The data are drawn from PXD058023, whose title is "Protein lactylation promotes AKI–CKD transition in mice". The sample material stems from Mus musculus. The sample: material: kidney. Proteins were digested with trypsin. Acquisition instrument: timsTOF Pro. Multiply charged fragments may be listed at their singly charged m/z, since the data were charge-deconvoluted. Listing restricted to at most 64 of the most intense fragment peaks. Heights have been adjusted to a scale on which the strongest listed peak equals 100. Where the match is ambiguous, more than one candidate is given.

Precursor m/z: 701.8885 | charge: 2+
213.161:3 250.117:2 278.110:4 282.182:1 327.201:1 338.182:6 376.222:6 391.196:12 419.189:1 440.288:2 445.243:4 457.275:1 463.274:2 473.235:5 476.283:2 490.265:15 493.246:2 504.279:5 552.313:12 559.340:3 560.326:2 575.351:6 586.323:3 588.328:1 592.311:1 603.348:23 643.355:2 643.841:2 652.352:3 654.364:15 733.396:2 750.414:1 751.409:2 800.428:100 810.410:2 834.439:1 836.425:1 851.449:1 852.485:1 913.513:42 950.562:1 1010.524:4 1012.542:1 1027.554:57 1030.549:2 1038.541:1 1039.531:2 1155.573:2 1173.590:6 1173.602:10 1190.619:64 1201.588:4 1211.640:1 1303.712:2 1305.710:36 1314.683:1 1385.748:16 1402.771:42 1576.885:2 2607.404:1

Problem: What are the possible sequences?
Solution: VLYNLFTK[hydroxyisobutyryl]YR [90%]

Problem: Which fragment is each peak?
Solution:
m/z 338.182: y2 +YR
m/z 552.313: y3 +K[hydroxyisobutyryl]
m/z 800.428: y5 +FT
m/z 913.513: y6 +L
m/z 1027.554: y7 +N
m/z 1190.619: y8 +Y
m/z 1303.712: y9 +L
m/z 652.352: y9++
m/z 213.161: b2 +VL
m/z 376.222: b3 +Y
m/z 490.265: b4 +N
m/z 603.348: b5 +L
m/z 750.414: b6 +F
m/z 1010.524: y7-NH3
m/z 1173.590: y8-NH3
m/z 643.355: y9-H2O++
m/z 643.841: y9-NH3++
m/z 473.235: b4-NH3
m/z 586.323: b5-NH3
m/z 733.396: b6-NH3
m/z 834.439: b7-NH3
m/z 1211.640: b9-NH3
m/z 575.351: a5
m/z 1402.771: parent
m/z 391.196: int. LYN
m/z 504.279: int. LYNL

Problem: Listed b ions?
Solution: b2, b3, b4, b5 and b6.